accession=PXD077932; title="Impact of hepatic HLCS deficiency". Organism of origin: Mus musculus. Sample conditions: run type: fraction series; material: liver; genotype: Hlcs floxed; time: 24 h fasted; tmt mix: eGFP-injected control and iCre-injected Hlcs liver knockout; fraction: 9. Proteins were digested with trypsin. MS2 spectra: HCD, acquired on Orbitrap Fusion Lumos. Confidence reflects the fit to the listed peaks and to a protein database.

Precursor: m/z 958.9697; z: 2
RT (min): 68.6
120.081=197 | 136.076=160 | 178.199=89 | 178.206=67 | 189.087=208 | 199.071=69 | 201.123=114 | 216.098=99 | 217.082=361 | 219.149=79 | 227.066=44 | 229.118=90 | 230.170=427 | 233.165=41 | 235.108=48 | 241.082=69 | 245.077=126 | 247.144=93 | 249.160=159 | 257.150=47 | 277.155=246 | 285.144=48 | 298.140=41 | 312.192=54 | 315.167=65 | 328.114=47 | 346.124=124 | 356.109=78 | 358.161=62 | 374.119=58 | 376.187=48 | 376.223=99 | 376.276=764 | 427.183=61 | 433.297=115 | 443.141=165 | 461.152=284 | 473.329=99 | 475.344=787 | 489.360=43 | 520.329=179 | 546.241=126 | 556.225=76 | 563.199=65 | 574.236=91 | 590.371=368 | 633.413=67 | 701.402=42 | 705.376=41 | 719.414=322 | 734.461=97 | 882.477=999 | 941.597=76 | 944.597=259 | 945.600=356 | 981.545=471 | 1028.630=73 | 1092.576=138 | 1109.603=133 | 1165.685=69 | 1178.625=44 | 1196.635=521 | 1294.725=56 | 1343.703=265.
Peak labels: imm F 120.081 | imm Y 136.076 | a2 189.087 | b2-H2O 199.071 | internal DL-CO 201.123 | internal SQ 216.098 | b2 217.082 | internal ED-H2O 227.066 | internal DL 229.118 | intact tag 230.170 | internal FS 235.108 | internal ED 245.077 | internal SQV 315.167 | b3-H2O 328.114 | b3 346.124 | internal EED-H2O 356.109 | internal EDL 358.161 | internal EED 374.119 | internal DLF 376.187 | y1 376.276 | b4-H2O 443.141 | b4 461.152 | y2 475.344 | a5 546.241 | b5-H2O 556.225 | b5 574.236 | y3 590.371 | y4-H2O 701.402 | y4 719.414 | y5 882.477 | y6 981.545 | y7-NH3 1092.576 | y7 1109.603 | y8-H2O 1178.625 | y8 1196.635 | y9 1343.703
Shortlist:
- SEEDLFSQVYEDVK[TMT6plex] (confidence 99%)
PTMs: a TMT 6/10/11-plex tag on K14 | Elemental formula: C82[13C]4H130N17[15N]O31 | Error: -0.3 ppm | Share of listed intensity explained: 74% | Bond coverage: 12 of 13 | From protein: Nicotinamide riboside kinase 1 (Nmrk1, Q91W63) | Protein positions: 173-186 | Taxon: Mus musculus | Residues the ladder does not order: S1-E2